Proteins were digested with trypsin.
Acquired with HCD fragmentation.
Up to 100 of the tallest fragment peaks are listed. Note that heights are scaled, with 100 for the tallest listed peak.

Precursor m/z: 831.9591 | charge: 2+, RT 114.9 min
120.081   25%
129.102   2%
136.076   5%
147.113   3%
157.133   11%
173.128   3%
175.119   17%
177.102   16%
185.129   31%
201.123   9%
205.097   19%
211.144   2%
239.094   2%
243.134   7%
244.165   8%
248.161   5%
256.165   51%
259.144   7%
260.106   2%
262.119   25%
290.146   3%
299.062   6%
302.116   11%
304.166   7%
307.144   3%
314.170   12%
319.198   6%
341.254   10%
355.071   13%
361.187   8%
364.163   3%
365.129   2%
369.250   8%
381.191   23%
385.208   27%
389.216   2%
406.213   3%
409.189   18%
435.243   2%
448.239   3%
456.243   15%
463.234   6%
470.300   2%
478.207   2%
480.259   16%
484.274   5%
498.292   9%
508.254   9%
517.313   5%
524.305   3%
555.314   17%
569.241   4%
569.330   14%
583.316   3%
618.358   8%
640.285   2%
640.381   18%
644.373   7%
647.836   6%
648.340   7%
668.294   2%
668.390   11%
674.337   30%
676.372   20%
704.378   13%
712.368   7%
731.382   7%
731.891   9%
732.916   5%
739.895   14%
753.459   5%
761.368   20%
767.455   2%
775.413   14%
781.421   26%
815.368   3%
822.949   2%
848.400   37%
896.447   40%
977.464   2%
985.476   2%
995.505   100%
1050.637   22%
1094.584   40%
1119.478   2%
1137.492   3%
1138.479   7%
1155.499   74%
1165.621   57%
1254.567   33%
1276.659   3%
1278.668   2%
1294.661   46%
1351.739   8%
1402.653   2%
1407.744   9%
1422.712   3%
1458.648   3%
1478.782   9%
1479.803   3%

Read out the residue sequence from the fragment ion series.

Converting the precursor at m/z 831.9591 (2+) to neutral mass gives 1661.904 Da.

y ladder, starting at 19.018 for water plus a proton, read from the C-terminus:
y1 175.119: +156.101 = R
y2 290.146: +115.027 = D
y3 389.216: +99.070 = V
y4 517.313: +128.097 = K
y5 618.358: +101.045 = T
y6 781.421: +163.063 = Y
y7 896.447: +115.026 = D
y8 995.505: +99.058 = V
y9 1094.584: +99.079 = V
y10 1165.621: +71.037 = A
y11 1294.661: +129.040 = E
y12 1407.744: +113.083 = L/I
y13 1478.782: +71.038 = A
How far from the last y ion to MH+? 184.13 = a gap consistent with A + L/I

b series, reading in from the N-terminus, initial value a proton (1.007):
b2 185.129: +184.122 = a gap consistent with A + L/I
b3 256.165: +71.036 = A
b4 369.250: +113.085 = L/I
b5 498.292: +129.042 = E
b6 569.330: +71.038 = A
b7 668.390: +99.060 = V

The steps fix <gap 184.122>ALEAVVDYTKVDR, where a mass stands for residues that they leave open. L is written for L/I.

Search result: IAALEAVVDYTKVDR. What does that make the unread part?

184.122: IA, 184.121 by calculation
The peptide's calculated mass is 1661.899 Da.

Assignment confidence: 99%
Identified fragments:
ion	m/z
y8	995.505
y10	1165.621
b3	256.165
y11	1294.661
y9	1094.584
y7	896.447
b2	185.129
int(AALE)	385.208
y6	781.421
y1	175.119
y14^2	775.413
y13^2	739.895
b6	569.330
y12^2	704.378
int(ALE)	314.170
b7	668.390
a2	157.133
a4	341.254
y12	1407.744
b5	498.292
y13	1478.782
b4	369.250
y5	618.358
int(LE)	243.134
y11^2+i	648.340
y13-NH3^2	731.382
y11^2	647.836
imm(Y)	136.076
y4	517.313
y10^2	583.316
y2	290.146
y11-H2O	1276.659
y3	389.216
a5	470.300
precursor-H2O^2	822.949